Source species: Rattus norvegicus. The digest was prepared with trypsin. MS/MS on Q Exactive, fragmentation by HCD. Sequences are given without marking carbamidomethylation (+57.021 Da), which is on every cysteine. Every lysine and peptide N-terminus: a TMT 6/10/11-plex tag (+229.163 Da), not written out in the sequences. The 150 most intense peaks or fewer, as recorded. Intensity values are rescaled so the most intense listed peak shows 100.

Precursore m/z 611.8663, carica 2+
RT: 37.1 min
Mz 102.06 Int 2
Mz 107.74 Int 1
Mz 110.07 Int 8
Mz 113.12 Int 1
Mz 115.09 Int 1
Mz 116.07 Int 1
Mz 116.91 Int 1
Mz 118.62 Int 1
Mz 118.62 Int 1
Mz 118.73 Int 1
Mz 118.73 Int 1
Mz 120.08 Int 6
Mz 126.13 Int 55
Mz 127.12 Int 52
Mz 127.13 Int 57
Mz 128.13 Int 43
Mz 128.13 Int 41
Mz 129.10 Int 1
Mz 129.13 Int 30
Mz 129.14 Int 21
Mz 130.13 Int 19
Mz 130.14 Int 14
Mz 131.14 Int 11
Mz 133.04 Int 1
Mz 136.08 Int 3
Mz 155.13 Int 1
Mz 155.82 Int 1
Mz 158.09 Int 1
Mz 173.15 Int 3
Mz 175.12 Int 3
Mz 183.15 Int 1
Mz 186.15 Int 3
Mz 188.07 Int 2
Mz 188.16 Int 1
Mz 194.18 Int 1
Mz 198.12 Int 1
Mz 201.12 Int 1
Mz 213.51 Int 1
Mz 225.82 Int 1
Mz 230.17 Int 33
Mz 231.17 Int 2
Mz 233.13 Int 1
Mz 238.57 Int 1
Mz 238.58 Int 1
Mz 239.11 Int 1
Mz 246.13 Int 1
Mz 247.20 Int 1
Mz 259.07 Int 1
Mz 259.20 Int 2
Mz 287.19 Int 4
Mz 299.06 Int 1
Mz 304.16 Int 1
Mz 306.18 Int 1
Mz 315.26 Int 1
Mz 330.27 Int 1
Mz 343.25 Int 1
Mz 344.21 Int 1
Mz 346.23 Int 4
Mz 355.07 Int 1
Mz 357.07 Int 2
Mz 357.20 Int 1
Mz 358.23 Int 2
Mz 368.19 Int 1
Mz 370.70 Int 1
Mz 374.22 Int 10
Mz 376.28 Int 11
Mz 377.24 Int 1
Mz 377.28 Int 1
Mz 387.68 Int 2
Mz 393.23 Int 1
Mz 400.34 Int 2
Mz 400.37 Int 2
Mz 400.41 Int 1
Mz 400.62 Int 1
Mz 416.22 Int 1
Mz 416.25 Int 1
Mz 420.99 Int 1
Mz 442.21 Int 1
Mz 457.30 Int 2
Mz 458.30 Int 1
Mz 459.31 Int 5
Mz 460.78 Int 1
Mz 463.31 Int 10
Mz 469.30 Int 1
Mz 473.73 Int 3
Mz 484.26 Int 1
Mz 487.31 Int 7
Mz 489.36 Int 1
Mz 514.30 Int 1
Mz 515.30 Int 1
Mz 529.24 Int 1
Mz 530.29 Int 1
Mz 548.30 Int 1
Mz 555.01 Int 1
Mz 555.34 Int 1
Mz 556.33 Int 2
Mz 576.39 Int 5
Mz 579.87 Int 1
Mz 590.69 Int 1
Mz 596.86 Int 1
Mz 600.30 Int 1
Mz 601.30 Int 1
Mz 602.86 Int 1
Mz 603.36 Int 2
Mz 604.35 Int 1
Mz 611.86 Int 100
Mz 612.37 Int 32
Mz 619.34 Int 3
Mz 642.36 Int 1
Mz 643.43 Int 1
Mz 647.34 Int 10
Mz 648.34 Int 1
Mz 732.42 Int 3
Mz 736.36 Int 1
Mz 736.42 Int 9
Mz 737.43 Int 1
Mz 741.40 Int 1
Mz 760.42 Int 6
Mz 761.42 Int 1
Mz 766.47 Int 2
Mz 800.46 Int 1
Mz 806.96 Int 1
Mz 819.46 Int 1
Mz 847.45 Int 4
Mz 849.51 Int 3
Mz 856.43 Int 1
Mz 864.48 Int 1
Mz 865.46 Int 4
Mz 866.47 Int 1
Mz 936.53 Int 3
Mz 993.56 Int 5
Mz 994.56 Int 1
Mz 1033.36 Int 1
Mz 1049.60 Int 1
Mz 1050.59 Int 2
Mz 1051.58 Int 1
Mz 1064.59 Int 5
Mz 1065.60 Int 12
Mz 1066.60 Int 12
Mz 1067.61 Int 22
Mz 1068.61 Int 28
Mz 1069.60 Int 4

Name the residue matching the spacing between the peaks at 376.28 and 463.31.
Measured gap 87.03 versus residue mass 87.03: a match to serine (S).

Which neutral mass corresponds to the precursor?
By the relation M = (m/z − 1.00728) × 2, M is 1221.718 Da.

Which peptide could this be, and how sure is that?
1. GSICLSK (very high, 99%)

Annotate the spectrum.
mz,ion
611.86,parent++
127.13,reporter
126.13,reporter
127.12,reporter
128.13,reporter
128.13,reporter
230.17,intact tag
612.37,parent++ isotope
129.13,reporter
129.14,reporter
130.13,reporter
130.14,reporter
131.14,reporter
376.28,y1
374.22,b2
647.34,b4
463.31,y2
736.42,y4
487.31,b3
760.42,b5
576.39,y3
459.31,a3
847.45,b6
287.19,b1
346.23,a2
619.34,a4
936.53,y6
732.42,a5
849.51,y5
603.36,parent-NH3++
259.20,a1
231.17,intact tag isotope
648.34,b4 isotope
819.46,a6
761.42,b5 isotope
469.30,b3-H2O
602.86,parent-H2O++
416.25,y5-H2O++
737.43,y4 isotope
133.04,imm(C(cam))
377.28,y1 isotope

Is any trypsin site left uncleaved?
No missed sites.

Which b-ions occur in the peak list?
b1, b2, b3, b4, b5 and b6.

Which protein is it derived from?
Ceramide transfer protein (Cert1, D4ACN6), residues 194 to 200.

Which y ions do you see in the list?
y1, y2, y3, y4, y5 and y6.